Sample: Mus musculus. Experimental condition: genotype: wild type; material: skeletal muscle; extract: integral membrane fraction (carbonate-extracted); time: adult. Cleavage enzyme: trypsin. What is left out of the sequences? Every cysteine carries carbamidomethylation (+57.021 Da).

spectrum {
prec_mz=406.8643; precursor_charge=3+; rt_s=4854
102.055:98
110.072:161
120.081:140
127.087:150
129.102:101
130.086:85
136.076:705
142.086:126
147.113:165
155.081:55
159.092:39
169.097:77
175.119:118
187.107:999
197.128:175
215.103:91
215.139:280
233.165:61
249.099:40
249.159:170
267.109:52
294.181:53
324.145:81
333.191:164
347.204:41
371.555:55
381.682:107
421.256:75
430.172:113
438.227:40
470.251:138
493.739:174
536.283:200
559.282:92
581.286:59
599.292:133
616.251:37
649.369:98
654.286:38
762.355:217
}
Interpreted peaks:
147.113,y1
333.191,y2
470.251,y3
599.292,y4
762.355,y5
381.682,y5^2
438.227,y6^2
215.103,b2
129.102,y1-18
130.086,y1-17
581.286,y4-18
493.739,y7-18^2
187.107,a2
249.099,internal EH-18
267.109,internal EH
324.145,internal HW
430.172,internal YEH
616.251,internal YEHW
102.055,immonium E
110.072,immonium H
136.076,immonium Y
159.092,immonium W
Candidate sequences: {"DVELYEHWK": "almost certain"}
Modifications: none
Chemical formula: C57H79N13O17
Theoretical neutral mass: 1217.5717 Da
Share of listed intensity explained: 65%
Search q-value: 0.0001
From protein: ATP-binding cassette sub-family C member 9 (Abcc9, P70170)
Protein's organism: Mus musculus
Order not shown by the fragments: D1-V2